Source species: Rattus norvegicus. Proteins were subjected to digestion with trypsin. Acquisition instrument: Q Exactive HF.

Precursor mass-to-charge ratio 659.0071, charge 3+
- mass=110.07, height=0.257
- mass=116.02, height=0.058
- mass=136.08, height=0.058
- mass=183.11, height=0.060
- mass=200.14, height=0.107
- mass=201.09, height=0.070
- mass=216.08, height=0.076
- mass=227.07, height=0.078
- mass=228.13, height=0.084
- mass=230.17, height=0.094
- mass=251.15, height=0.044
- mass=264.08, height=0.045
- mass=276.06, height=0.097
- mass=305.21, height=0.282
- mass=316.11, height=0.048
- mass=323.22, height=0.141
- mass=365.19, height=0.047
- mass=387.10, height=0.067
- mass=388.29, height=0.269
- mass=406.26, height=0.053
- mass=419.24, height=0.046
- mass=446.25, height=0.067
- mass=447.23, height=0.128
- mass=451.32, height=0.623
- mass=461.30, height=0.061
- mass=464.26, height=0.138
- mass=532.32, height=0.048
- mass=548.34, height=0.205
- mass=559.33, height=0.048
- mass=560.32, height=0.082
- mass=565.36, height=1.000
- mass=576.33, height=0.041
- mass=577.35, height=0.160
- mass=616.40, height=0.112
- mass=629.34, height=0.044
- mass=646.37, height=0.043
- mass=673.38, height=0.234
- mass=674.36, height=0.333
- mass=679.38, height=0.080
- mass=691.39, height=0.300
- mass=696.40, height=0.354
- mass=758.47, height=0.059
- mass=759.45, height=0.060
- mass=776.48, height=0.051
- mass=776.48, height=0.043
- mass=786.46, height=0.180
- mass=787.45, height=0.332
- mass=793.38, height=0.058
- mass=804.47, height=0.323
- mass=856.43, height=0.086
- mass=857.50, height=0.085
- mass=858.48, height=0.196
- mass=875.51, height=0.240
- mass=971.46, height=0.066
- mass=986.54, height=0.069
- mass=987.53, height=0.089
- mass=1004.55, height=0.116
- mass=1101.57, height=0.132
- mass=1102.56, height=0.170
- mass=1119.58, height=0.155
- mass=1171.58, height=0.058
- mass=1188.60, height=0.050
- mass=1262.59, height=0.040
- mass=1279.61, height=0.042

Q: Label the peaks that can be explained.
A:
565.36	y2
451.32	y1
696.40	y3
674.36	b6-NH3
787.45	b7-NH3
804.47	b7
691.39	b6
305.21	intact tag
110.07	H immonium
875.51	b8
673.38	b6-H2O
548.34	y2-NH3
858.48	b8-NH3
786.46	b7-H2O
1102.56	b10-NH3
577.35	b5
1119.58	b10
464.26	b4
1101.57	b10-H2O
447.23	b4-NH3
1004.55	b9
200.14	a2
276.06	DC(cam) internal
987.53	b9-NH3
856.43	y4
857.50	b8-H2O
228.13	b2
560.32	b5-NH3
679.38	y3-NH3
201.09	AE internal
986.54	b9-H2O
446.25	b4-H2O
971.46	y5
776.48	a7
316.11	AED internal
559.33	b5-H2O
365.19	HLN internal
251.15	HL internal
1279.61	b11
1262.59	b11-NH3

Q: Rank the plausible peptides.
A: QVVHLNLAEDC(cam)MNK(tmtpro) (0.99)